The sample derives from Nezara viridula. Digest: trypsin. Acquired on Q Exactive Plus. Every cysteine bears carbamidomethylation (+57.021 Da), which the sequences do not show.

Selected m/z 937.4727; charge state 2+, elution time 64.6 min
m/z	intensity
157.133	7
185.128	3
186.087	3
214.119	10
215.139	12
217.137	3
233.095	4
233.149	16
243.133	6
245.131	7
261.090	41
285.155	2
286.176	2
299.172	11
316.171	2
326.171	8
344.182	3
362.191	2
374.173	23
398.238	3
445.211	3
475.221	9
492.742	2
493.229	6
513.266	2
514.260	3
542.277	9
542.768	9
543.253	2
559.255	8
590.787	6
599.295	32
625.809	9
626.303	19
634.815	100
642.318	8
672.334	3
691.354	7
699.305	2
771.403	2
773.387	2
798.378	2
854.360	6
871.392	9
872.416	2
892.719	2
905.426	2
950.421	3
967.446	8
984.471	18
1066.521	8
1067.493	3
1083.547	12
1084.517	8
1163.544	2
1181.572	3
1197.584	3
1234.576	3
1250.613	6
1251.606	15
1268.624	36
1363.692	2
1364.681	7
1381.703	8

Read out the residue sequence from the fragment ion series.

The uncharged mass of the precursor at m/z 937.4727 (2+) is 1872.931 Da.

y ions read from the C-terminal end; the starting point is water plus a proton (19.018):
y2 233.149: +214.131 = a mass that would fit L/I + T
y3 362.191: +129.042 = E
y4 493.229: +131.038 = M
MH+ minus the last y ion: 1380.71 = a gap (residues unknown)

Series: b; read from: N-terminus; start: a proton (1.007):
b2 185.128: +184.121 = a mass that would fit A + L/I
b3 286.176: +101.048 = T
b5 514.260: +228.084 = a mass that would fit M + P, or N + N
b6 642.318: +128.058 = Q
b8 871.392: +229.074 = a mass that would fit D + N
b9 984.471: +113.079 = L/I
b10 1083.547: +99.076 = V
b11 1197.584: +114.037 = N
b12 1268.624: +71.040 = A
b13 1381.703: +113.079 = L/I

Together the steps give [184.121 Da]T[228.084 Da]Q[229.074 Da]LVNALME[214.131 Da], with each open stretch written as its mass. L = Leu or Ile.

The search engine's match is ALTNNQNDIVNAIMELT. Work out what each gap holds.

184.121 = AL (calculated 184.121)
228.084 = NN (calculated 228.086)
229.074 = ND (calculated 229.070)
214.131 = LT (calculated 214.132)
Its calculated mass is 1872.925 Da, and the precursor gives 1872.931.

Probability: 0.99
Ions assigned: 157.133 -> a2; 185.128 -> b2; 215.139 -> y2-H2O; 233.149 -> y2; 285.155 -> int VNA; 286.176 -> b3; 299.172 -> int NAI; 316.171 -> int AIM; 344.182 -> y3-H2O; 362.191 -> y3; 374.173 -> int IME; 398.238 -> int IVNA; 445.211 -> int AIME; 475.221 -> y4-H2O; 493.229 -> y4; 514.260 -> b5; 642.318 -> b6; 773.387 -> y7-H2O; 854.360 -> b8-NH3; 871.392 -> b8; 967.446 -> b9-NH3; 984.471 -> b9; 1066.521 -> b10-NH3; 1083.547 -> b10; 1197.584 -> b11; 1250.613 -> b12-H2O; 1251.606 -> b12-NH3; 1268.624 -> b12; 1363.692 -> b13-H2O; 1364.681 -> b13-NH3; 1381.703 -> b13